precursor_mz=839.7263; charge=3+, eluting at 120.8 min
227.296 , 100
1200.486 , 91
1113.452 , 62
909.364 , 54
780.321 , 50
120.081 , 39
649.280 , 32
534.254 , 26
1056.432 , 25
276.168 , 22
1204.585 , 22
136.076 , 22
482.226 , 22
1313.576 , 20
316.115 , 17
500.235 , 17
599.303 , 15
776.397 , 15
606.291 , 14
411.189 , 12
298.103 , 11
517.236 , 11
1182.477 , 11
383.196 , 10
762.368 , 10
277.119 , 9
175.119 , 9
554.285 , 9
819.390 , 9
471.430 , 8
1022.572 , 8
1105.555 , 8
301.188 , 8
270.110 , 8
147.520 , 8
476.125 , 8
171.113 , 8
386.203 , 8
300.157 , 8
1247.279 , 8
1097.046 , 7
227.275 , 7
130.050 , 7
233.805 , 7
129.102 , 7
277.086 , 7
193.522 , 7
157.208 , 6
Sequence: EGELAVYGLSNALSGFEMDEETR - 90%
Modifications: none; Elemental formula: C107H165N27O41S; Calculated monoisotopic mass: 2516.1377 Da; Precursor error: +7.7 ppm; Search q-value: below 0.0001
Fragment matches: 175.119 [y1], 276.168 [y2], 534.254 [y4], 649.280 [y5], 780.321 [y6], 909.364 [y7], 1056.432 [y8], 1113.452 [y9], 1200.486 [y10], 1313.576 [y11], 316.115 [b3], 500.235 [b5], 599.303 [b6], 762.368 [b7], 819.390 [b8], 1204.585 [b12], 1182.477 [y10-H2O], 298.103 [b3-H2O], 411.189 [b4-H2O], 482.226 [b5-H2O], 171.113 [internal-AV], 277.119 [internal-FE], 300.157 [internal-GEL], 386.203 [internal-LSNA], 120.081 [immonium F], 136.076 [immonium Y]

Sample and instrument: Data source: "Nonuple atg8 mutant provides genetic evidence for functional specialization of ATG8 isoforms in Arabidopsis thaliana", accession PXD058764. The biological material was derived from Arabidopsis thaliana. Experimental condition: strain: Col-0; material: seedlings, 7-day-old; extract: streptavidin pull-down of biotinylated proteins, on-bead trypsin digest. Peptides were produced with trypsin as the protease. Instrument and fragmentation method: Orbitrap Exploris 480, HCD.